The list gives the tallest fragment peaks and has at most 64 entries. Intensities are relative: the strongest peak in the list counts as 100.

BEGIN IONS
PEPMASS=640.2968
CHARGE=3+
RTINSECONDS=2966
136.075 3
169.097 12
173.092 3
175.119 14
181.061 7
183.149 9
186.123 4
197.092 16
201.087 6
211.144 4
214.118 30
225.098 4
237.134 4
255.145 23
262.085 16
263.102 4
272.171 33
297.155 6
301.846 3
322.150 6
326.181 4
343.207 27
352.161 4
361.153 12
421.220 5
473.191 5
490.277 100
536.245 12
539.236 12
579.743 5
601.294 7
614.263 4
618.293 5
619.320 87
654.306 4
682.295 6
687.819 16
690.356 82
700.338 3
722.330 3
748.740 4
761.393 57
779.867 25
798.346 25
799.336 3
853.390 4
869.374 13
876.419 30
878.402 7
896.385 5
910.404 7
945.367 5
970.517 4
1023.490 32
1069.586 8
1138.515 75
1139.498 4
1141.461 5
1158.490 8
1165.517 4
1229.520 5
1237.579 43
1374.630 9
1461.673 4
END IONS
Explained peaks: y1 +R 175.119, y2 +P 272.171, y3 +A 343.207, y4 +F 490.277, y5 +E 619.320, y6 +A 690.356, y7 +A 761.393, y8 +D 876.419, y9 +F 1023.490, y10 +D 1138.515, y11 +V 1237.579, y12 +H 1374.630, y12++ 687.819, y13 +S 1461.673, y14++ +P 779.867, y15++ +M(ox) 853.390, y16++ +N 910.404, b2 +VN 214.118, b3 +M(ox) 361.153, b6 +PSH 682.295, b8 +VD 896.385, b10 +FD 1158.490, b10++ 579.743, b11 +A 1229.520, y2-NH3 255.145, y3-NH3 326.181, y13-H2O++ 722.330, y16-CH4SO++ 878.402, b2-NH3 197.092, b3-CH4SO 297.155, b10-NH3 1141.461, a2 186.123, a6 654.306, int(AP) 169.097, int(AE-CO) 173.092, int(AE) 201.087, int(SH) 225.098, int(HV) 237.134, int(NM(ox)) 262.085, int(DF) 263.102, int(PSH) 322.150, int(HVD) 352.161, int(PSHV) 421.220, int(PSHVD) 536.245
Best hit: VNM(ox)PSHVDFDAAEFAPR
Estimated probability: 0.99
Runners-up: -
PTMs: oxidation on M3
Cleavages seen: 16 of 16
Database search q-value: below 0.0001

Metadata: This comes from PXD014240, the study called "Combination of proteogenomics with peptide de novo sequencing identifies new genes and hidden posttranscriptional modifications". The sample is from Sordaria macrospora. Sample details: strain: R19027 (wild type); genotype: wild type; genome: PRJNA391581; material: mycelium; time: 7 days; medium: BMM liquid medium; method: trypsin digestion, pH 8. Protease: trypsin.